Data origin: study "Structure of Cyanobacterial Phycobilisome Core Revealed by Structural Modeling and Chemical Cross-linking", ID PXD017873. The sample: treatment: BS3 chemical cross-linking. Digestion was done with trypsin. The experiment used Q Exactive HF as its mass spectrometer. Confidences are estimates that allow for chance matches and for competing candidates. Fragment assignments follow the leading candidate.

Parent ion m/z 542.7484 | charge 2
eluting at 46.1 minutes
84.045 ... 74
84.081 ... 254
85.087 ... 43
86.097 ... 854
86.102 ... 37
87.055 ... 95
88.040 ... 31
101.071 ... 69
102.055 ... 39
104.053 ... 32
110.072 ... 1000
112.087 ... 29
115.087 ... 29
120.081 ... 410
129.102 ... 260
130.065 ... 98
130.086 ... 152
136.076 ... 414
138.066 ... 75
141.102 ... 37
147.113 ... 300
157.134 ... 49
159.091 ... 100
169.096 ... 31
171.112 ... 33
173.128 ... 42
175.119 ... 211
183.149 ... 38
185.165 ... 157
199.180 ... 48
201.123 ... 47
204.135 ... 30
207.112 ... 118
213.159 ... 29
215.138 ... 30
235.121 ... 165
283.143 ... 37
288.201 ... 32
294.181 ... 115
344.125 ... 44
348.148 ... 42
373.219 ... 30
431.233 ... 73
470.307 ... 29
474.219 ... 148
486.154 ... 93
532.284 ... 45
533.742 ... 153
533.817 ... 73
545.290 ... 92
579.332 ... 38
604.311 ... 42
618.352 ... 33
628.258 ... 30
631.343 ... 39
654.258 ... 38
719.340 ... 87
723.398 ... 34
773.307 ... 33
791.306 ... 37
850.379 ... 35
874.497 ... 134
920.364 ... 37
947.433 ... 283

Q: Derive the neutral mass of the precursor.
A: 1083.482 Da, found by subtracting 1.00728 from the m/z and multiplying the difference by 2.

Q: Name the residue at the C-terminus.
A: Residue: lysine (K).

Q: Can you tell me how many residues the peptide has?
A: Number of residues: 8.

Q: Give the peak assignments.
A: 147.113: y1 | 294.181: y2 | 604.311: y4 | 719.340: y5 | 850.379: y6 | 947.433: y7 | 474.219: y7²⁺ | 235.121: b2 | 628.258: b5 | 129.102: y1-H2O | 130.086: y1-NH3 | 348.148: b3-H2O | 773.307: b6-H2O | 533.742: prec-H2O²⁺ | 344.125: int(PMD) | 654.258: int(PMDFY) | 84.081: imm K-NH3 | 88.040: imm D | 104.053: imm M | 110.072: imm H | 120.081: imm F | 136.076: imm Y

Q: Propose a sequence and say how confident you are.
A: HPMDFYFK, probability 99%

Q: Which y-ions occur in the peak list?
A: y1, y2, y4, y5, y6 and y7.